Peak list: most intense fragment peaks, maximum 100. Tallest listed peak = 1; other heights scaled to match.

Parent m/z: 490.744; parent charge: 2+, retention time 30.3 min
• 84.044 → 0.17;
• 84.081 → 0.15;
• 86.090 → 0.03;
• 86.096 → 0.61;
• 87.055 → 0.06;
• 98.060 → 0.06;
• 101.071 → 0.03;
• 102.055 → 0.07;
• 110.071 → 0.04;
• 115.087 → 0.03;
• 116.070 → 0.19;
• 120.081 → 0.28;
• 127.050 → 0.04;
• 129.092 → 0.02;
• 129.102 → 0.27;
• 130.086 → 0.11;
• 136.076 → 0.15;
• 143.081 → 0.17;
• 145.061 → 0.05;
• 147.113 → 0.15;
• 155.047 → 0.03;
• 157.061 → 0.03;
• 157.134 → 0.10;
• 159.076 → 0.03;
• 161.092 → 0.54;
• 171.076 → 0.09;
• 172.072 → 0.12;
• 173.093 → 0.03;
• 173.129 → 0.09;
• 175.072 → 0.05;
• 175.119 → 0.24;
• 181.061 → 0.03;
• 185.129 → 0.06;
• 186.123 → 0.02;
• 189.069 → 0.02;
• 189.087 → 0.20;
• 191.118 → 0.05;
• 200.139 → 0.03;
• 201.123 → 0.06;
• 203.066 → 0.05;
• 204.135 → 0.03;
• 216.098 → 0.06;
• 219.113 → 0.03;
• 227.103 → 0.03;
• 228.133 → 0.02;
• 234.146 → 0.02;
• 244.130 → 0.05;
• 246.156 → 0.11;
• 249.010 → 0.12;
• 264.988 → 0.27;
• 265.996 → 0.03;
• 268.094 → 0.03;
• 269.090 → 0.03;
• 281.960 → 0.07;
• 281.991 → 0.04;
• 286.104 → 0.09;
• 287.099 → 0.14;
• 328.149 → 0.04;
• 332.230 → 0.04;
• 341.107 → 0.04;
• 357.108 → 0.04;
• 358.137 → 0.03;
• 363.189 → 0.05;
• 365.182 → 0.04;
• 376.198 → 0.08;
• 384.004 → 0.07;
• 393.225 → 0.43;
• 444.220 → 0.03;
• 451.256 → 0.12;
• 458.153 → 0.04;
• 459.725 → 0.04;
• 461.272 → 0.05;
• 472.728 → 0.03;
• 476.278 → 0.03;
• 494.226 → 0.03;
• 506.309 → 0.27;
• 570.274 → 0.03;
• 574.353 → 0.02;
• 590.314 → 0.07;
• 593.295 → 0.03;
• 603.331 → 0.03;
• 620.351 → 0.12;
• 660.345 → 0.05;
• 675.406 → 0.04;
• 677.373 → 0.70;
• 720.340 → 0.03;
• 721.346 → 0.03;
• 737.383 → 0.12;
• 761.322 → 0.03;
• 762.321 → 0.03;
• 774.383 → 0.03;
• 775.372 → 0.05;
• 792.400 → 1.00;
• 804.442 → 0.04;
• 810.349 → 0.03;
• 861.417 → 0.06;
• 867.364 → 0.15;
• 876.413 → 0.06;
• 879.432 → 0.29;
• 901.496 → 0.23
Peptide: TSDGNIFAR
ID confidence: near certain
PTMs: none | Elemental formula: C41H65N13O15 | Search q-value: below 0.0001 | Taxon: Pisum sativum | Measured neutral mass: 979.473 Da | Order taken from the database: none
Marked peaks: {"86.096": "imm L/I", "87.055": "imm N", "120.081": "imm F", "161.092": "a2", "171.076": "b2-H2O", "172.072": "internal-GN", "175.072": "internal-SD-CO", "175.119": "y1", "189.087": "b2", "191.118": "internal-FA-CO", "200.139": "internal-NI-CO", "203.066": "internal-SD", "219.113": "internal-FA", "228.133": "internal-NI", "246.156": "y2", "286.104": "b3-H2O", "287.099": "internal-DGN", "376.198": "y3-NH3", "393.225": "y3", "458.153": "b5-NH3", "506.309": "y4", "603.331": "y5-NH3", "620.351": "y5", "660.345": "y6-NH3", "677.373": "y6", "774.383": "y7-H2O", "775.372": "y7-NH3", "792.400": "y7", "861.417": "y8-H2O", "879.432": "y8"}

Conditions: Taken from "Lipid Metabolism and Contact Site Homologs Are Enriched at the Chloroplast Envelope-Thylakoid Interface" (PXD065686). Material from Lathyrus oleraceus was analysed. Sample details: material: chloroplast membrane fraction; extract: sucrose gradient membrane fraction, in-gel tryptic digest. Protein digestion was performed with trypsin. The mass spectrometer used for acquisition was Orbitrap Eclipse.